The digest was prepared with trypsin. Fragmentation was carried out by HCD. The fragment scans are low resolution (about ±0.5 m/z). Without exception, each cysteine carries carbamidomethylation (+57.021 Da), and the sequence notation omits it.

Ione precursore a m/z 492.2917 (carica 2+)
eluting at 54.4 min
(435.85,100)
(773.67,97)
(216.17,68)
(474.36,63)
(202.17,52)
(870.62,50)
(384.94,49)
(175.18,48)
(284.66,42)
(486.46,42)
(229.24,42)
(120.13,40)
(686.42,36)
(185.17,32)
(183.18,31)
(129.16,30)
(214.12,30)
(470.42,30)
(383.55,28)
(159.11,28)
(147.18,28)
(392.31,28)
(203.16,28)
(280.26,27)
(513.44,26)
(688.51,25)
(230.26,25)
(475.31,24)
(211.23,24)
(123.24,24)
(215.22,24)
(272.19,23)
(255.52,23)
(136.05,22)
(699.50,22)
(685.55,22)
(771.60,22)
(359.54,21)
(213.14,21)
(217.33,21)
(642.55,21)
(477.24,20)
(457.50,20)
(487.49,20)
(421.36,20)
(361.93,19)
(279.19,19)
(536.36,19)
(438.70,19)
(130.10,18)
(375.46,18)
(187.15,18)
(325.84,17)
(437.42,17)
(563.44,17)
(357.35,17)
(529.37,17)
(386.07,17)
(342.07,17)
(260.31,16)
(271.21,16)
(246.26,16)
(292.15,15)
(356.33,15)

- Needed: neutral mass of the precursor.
  982.569 Da. Working: subtract the proton mass 1.00728 from the m/z, then multiply by 2.

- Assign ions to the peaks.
  435.85 y8²⁺ | 773.67 y7 | 870.62 y8 | 686.42 y6 | 183.18 a2 | 129.16 y1-H2O | 470.42 y4 | 147.18 y1 | 280.26 b3-H2O | 211.23 b2 | 260.31 y2 | 356.33 y3-NH3

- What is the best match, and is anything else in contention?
  1) LPSDTPLLK | near certain, 99%

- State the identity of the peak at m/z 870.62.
  Peak m/z 870.62 -> y8: the last 8 residues (PSDTPLLK), charge 1+.

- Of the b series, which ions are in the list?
  b2.